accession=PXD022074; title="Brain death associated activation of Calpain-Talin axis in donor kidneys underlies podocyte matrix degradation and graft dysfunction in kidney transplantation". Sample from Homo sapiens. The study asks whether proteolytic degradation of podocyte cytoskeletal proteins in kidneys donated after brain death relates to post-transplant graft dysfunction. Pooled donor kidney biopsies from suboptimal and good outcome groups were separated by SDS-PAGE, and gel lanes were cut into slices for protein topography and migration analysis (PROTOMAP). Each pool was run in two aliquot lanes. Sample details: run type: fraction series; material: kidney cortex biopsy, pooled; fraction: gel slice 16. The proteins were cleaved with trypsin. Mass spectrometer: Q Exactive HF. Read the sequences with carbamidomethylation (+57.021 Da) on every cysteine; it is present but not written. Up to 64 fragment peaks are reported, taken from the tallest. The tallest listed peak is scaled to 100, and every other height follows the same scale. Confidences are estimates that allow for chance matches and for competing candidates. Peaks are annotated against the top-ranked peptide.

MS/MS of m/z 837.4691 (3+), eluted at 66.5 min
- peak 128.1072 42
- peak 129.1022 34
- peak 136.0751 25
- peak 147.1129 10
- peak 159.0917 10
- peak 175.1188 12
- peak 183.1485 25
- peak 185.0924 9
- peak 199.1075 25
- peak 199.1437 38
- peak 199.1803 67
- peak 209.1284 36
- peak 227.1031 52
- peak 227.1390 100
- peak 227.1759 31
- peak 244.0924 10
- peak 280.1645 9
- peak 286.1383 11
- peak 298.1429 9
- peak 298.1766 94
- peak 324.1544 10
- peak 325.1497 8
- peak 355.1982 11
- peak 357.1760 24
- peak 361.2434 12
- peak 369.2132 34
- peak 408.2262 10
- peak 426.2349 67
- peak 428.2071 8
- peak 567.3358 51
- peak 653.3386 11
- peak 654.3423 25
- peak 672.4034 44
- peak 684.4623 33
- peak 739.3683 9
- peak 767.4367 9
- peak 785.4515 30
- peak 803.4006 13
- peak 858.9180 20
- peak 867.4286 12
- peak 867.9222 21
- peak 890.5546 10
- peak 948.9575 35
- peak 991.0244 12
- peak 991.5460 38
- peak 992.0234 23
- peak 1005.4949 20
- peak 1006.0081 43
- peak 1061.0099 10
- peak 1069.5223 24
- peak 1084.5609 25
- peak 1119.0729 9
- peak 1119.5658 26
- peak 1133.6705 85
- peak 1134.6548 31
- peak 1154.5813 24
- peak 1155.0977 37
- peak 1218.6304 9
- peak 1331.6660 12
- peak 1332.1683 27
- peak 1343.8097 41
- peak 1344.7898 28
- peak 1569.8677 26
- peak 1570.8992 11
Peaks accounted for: y1 at 147.1129, y3 at 361.2434, y6 at 684.4623, y10 at 1133.6705, y10 2+ at 567.3358, y12 at 1343.8097, y12 2+ at 672.4034, y14 2+ at 785.4515, b2 at 227.1390, b3 at 298.1766, b4 at 369.2132, b5 at 426.2349, b7 at 654.3423, y1-H2O at 129.1022, b2-H2O at 209.1284, b3-H2O at 280.1645, b5-H2O at 408.2262, a1 at 128.1072, a2 at 199.1437, int SP at 185.0924, int PT at 199.1075, int LL-CO at 199.1803, int PE at 227.1031, int LL at 227.1759, int GLD at 286.1383, int PEP at 324.1544, int AGLD at 357.1760
Call: (+42.01)-IAAAGLDVTSPEPLPTNHPLLTLK, probability 0.40; or other, probability 0.60